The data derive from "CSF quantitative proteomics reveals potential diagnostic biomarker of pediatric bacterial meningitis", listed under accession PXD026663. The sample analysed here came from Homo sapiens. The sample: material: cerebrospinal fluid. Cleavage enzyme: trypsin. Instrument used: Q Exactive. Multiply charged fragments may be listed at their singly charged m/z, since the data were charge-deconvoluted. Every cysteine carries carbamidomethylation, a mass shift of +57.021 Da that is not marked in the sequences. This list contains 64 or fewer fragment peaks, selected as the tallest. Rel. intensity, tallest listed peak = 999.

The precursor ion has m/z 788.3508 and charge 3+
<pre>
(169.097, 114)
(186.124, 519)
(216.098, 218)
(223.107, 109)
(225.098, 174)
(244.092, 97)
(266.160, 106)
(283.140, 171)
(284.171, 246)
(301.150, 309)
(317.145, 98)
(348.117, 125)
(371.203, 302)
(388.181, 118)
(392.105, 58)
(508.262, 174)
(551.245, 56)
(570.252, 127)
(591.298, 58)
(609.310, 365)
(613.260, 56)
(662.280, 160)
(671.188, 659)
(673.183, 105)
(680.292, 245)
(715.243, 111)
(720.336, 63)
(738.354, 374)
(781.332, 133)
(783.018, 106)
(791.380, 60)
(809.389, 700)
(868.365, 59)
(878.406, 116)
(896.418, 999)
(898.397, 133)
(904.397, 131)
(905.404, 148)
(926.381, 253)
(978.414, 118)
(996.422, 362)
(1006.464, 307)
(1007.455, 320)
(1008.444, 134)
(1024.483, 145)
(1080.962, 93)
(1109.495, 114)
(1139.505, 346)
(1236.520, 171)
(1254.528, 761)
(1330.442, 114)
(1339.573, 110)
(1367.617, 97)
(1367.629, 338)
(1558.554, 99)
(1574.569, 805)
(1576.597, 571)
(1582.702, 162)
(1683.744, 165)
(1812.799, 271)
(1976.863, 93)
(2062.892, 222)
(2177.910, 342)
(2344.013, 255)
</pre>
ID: GKDSYETSQLDDQSAETHSHK
Est. probability: 99%
PTMs: none | Calculated mass: 2362.0309 Da | Mass error: -0.1 ppm | Intensity explained: 71% | Bonds covered: 18 of 20 | Species: Homo sapiens | Observed mass: 2362.031 Da
Annotation: 284.171 [y2+ +HK], 371.203 [y3+ +S], 508.262 [y4+ +H], 609.310 [y5+ +T], 738.354 [y6+ +E], 809.389 [y7+ +A], 896.418 [y8+ +S], 1024.483 [y9+ +Q], 1139.505 [y10+ +D], 570.252 [y10++], 1254.528 [y11+ +D], 1367.617 [y12+ +L], 1582.702 [y14+ +SQ], 1683.744 [y15+ +T], 1812.799 [y16+ +E], 2062.892 [y18+ +SY], 2177.910 [y19+ +D], 186.124 [b2+ +GK], 301.150 [b3+ +D], 388.181 [b4+ +S], 551.245 [b5+ +Y], 680.292 [b6+ +E], 781.332 [b7+ +T], 868.365 [b8+ +S], 996.422 [b9+ +Q], 1109.495 [b10+ +L], 1339.573 [b12+ +DD], 266.160 [y2-H2O+], 591.298 [y5-H2O+], 720.336 [y6-H2O+], 791.380 [y7-H2O+], 878.406 [y8-H2O+], 1006.464 [y9-H2O+], 1007.455 [y9-NH3+], 1236.520 [y11-H2O+], 898.397 [y16-NH3++], 1080.962 [y19-NH3++], 169.097 [b2-NH3+], 283.140 [b3-H2O+], 662.280 [b6-H2O+], 978.414 [b9-H2O+], 216.098 [internal-SQ], 225.098 [internal-HS], 244.092 [internal-DQ], 317.145 [internal-TSQ]